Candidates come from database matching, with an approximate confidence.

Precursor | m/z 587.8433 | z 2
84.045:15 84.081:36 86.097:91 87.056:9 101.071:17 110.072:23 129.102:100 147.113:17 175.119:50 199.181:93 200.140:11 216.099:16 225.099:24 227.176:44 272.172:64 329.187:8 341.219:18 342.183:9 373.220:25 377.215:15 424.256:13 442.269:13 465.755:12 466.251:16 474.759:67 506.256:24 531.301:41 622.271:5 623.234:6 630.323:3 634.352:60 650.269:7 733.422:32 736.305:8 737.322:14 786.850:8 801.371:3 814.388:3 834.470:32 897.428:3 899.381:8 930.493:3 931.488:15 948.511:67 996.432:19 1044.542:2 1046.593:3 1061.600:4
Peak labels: 175.119 -> y_1 +R; 377.215 -> y_3 +TT; 506.256 -> y_4 +E; 634.352 -> y_5 +K; 733.422 -> y_6 +V; 834.470 -> y_7 +T; 948.511 -> y_8 +N; 474.759 -> y_8^2; 1061.600 -> y_9 +L; 531.301 -> y_9^2; 227.176 -> b_2 +LL; 341.219 -> b_3 +N; 442.269 -> b_4 +T; 930.493 -> y_8-18; 931.488 -> y_8-17; 465.755 -> y_8-18^2; 466.251 -> y_8-17^2; 424.256 -> b_4-18; 199.181 -> a_2; 216.099 -> internal-NT; 84.045 -> imm E-18; 84.081 -> imm K-17; 86.097 -> imm L/I; 87.056 -> imm N
Putative peptide: LLNTVKETTR
ID confidence: very strong
Modifications: none; Precursor error: +0.3 ppm; Share of listed intensity explained: 67%; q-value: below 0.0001; Precursor neutral mass: 1173.672 Da; Order taken from the database: none

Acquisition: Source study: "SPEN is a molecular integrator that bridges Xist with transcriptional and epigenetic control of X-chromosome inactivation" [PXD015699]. The analysed material came from Mus musculus. Digestion: trypsin. The mass spectrometer used was Q Exactive HF-X, with HCD as the fragmentation method.